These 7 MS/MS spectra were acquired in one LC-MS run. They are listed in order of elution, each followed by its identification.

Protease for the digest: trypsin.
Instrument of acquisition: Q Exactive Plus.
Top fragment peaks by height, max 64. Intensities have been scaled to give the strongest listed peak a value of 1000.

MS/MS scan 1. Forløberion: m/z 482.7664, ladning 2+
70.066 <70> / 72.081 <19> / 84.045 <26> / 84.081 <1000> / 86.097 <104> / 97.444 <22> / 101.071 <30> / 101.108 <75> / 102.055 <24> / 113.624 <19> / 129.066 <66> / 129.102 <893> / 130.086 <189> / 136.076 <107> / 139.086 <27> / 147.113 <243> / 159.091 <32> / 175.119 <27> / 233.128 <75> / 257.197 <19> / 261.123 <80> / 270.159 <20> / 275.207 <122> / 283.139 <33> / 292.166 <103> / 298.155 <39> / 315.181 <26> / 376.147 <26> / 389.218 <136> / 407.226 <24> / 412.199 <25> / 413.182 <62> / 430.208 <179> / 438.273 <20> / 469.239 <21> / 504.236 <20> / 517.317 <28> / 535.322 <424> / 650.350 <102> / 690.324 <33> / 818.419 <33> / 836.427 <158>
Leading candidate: KWDPYKK (99%)
Mods: none
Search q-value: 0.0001
Residues the ladder does not order: none
Annotation:
imm. P: 70.066
imm. K-NH3: 84.081
a1: 101.108
y1-H2O: 129.102
y1-NH3: 130.086
imm. Y: 136.076
y1: 147.113
imm. W: 159.091
internal PY-CO: 233.128
y2-H2O: 257.197
internal PY: 261.123
y2: 275.207
internal YK: 292.166
b2-NH3: 298.155
b2: 315.181
internal DPY: 376.147
internal PYK: 389.218
b3-H2O: 412.199
b3-NH3: 413.182
b3: 430.208
y3: 438.273
y4: 535.322
y5: 650.350
b5: 690.324
b6: 818.419
y6: 836.427

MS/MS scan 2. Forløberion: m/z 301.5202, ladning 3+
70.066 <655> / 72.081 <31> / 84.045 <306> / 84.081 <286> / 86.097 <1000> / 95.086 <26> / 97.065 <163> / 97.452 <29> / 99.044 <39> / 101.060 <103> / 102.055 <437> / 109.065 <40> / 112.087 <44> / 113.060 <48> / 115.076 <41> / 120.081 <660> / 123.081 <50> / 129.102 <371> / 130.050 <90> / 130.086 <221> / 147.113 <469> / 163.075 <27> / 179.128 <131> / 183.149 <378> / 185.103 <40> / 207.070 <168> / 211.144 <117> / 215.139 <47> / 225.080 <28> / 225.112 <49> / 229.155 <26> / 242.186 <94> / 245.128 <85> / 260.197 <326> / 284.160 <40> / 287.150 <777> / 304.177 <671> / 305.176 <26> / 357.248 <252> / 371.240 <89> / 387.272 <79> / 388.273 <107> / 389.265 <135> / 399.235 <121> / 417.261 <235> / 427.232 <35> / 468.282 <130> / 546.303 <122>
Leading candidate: FRLEPLK (99%)
Mods: none
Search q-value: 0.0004
Residues the ladder does not order: F1-R2
Annotation:
imm. P: 70.066
imm. E-H2O: 84.045
imm. K-NH3: 84.081
imm. L/I: 86.097
imm. E: 102.055
imm. R-NH3: 112.087
imm. F: 120.081
y1-H2O: 129.102
y1-NH3: 130.086
y1: 147.113
y3²⁺: 179.128
internal PL-CO: 183.149
internal PL: 211.144
y2-H2O: 242.186
y2: 260.197
b2-NH3: 287.150
b2: 304.177
y3: 357.248
a3: 389.265
internal RLE: 399.235
b3: 417.261
y4-H2O: 468.282
b4: 546.303

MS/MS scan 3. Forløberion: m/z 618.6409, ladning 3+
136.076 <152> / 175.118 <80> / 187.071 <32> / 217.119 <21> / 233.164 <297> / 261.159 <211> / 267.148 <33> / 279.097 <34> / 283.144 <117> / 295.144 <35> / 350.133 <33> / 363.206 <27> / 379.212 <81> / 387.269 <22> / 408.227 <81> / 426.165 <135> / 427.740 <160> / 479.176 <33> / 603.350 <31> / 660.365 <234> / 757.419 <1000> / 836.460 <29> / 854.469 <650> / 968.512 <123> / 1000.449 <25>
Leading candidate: IFFYDAENPPGSEVLR (99%)
Mods: none
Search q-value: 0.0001
Residues the ladder does not order: I1-F2, Y4-E7, S12-E13, V14-L15
Annotation:
imm. Y: 136.076
y1: 175.118
internal DA: 187.071
a2: 233.164
b2: 261.159
internal FF-CO: 267.148
internal YD: 279.097
internal FF: 295.144
internal YDA: 350.133
y7²⁺: 379.212
y3: 387.269
b3: 408.227
internal FYD: 426.165
y8²⁺: 427.740
internal YDAE: 479.176
y5: 603.350
y6: 660.365
y7: 757.419
y8-H2O: 836.460
y8: 854.469
y9: 968.512

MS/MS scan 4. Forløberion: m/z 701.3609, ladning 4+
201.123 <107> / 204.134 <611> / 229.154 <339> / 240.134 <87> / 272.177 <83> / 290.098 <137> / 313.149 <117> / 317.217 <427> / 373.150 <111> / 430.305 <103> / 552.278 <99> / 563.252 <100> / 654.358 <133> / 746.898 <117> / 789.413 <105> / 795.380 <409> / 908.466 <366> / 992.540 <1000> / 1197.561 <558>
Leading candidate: KYLM[+15.9949]WGLSSDLWGEKPNTSYIIGK (90%)
Mods: oxidation on M4
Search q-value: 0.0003
Residues the ladder does not order: K1-M4, W5-G6, S8-D10, W12-K15, P16-Y20, G23-K24
Annotation:
internal LS: 201.123
y2: 204.134
internal SSD: 290.098
internal PNT: 313.149
y3: 317.217
internal WGE: 373.150
y4: 430.305
b4: 552.278
y13²⁺: 746.898
b6: 795.380
b7: 908.466
y9: 992.540
b10: 1197.561

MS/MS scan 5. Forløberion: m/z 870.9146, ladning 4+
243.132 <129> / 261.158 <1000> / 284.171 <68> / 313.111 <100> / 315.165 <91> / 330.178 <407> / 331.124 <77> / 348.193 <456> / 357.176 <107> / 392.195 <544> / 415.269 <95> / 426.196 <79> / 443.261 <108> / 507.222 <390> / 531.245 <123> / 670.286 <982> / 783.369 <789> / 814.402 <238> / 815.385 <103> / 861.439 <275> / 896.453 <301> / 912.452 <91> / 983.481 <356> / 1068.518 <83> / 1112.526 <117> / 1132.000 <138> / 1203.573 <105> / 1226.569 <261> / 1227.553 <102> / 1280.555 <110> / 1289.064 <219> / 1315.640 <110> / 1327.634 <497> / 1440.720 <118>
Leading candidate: LFSLENSISQVSQHSDHMLTNESLIYDMNK (90%)
Mods: none
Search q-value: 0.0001
Source protein: High molecular weight rhoptry protein 2 (RhopH2, A0A509AKZ5)
Protein positions: 266-295
Protein's organism: Plasmodium berghei
Residues the ladder does not order: L1-F2, L4-I8, S9-V11, S12-M18, M28-K30
Annotation:
internal LE: 243.132
b2: 261.158
internal ENS-H2O: 313.111
internal NSI: 315.165
b3-H2O: 330.178
internal ENS: 331.124
b3: 348.193
internal LEN: 357.176
y3: 392.195
b4-H2O: 443.261
y4: 507.222
y5: 670.286
y6: 783.369
y7: 896.453
y8: 983.481
b19-H2O²⁺: 1068.518
y9: 1112.526
y19²⁺: 1132.000
y10: 1226.569
y22-NH3²⁺: 1280.555
y22²⁺: 1289.064
y11: 1327.634
y12: 1440.720

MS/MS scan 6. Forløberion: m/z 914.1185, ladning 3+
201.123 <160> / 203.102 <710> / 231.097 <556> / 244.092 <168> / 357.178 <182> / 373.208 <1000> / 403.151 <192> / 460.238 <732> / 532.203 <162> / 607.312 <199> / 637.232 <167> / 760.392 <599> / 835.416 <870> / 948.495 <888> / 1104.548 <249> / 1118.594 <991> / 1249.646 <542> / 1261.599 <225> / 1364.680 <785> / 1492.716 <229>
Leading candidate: TEDGFSLKEQLQDMGLIDLFSPEK (90%)
Mods: none
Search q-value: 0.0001
Residues the ladder does not order: T1-E2, D3-G4, F5-L11, G15-L16, D18-L19, P22-K24
Annotation:
internal SL: 201.123
a2: 203.102
b2: 231.097
internal QD: 244.092
internal LQD: 357.178
y3: 373.208
b4: 403.151
y4: 460.238
b5-H2O: 532.203
y5: 607.312
y7: 835.416
y8: 948.495
y10: 1118.594
y11: 1249.646
y12: 1364.680
y13: 1492.716

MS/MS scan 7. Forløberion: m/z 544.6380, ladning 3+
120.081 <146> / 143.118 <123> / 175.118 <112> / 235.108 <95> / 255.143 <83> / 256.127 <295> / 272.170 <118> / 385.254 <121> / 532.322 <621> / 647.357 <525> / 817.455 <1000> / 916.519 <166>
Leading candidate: SSVLESIVGLDFLPR (99%)
Mods: none
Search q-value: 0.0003
Source protein: Dynamin-like protein, putative (PBANKA_0903600, A0A509APG4)
Protein positions: 44-58
Protein's organism: Plasmodium berghei
Residues the ladder does not order: S1-I7, G9-L10
Annotation:
imm. F: 120.081
y1: 175.118
y2-NH3: 255.143
b3-H2O: 256.127
y2: 272.170
y3: 385.254
y4: 532.322
y5: 647.357
y7: 817.455
y8: 916.519